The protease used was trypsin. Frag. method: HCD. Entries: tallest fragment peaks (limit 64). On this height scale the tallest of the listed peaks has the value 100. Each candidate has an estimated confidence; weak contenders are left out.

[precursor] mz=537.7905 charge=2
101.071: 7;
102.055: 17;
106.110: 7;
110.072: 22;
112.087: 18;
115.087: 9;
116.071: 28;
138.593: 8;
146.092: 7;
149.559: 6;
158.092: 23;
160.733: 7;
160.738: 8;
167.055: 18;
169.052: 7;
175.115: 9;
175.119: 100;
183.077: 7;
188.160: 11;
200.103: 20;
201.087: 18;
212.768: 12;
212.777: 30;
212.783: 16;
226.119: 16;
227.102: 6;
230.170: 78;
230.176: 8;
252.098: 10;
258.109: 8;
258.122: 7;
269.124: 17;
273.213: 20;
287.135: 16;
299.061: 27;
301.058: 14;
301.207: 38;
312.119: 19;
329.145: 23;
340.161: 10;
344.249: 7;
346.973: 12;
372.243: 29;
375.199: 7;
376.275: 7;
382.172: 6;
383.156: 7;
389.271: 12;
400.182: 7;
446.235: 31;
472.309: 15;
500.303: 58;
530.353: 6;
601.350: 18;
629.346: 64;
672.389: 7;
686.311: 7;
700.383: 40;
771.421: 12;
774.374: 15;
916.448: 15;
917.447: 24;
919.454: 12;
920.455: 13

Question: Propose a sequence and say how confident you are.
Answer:
* [+229.1629]-AAQEAAER | 99%

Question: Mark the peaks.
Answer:
101.071  immonium Q
102.055  immonium E
112.087  immonium R-17
158.092  y1-17
175.119  y1
183.077  internal EA-18
200.103  internal AQ
201.087  internal EA
230.170  cleaved tag
258.109  internal QE
273.213  a1
287.135  y2-17
301.207  b1
329.145  internal AQE
344.249  a2
372.243  b2
375.199  y3
400.182  internal AQEA
446.235  y4
472.309  a3
500.303  b3
601.350  a4
629.346  b4
672.389  a5
686.311  y6-17
700.383  b5
771.421  b6
774.374  y7

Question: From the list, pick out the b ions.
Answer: b1, b2, b3, b4, b5 and b6.

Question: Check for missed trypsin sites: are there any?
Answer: There are none.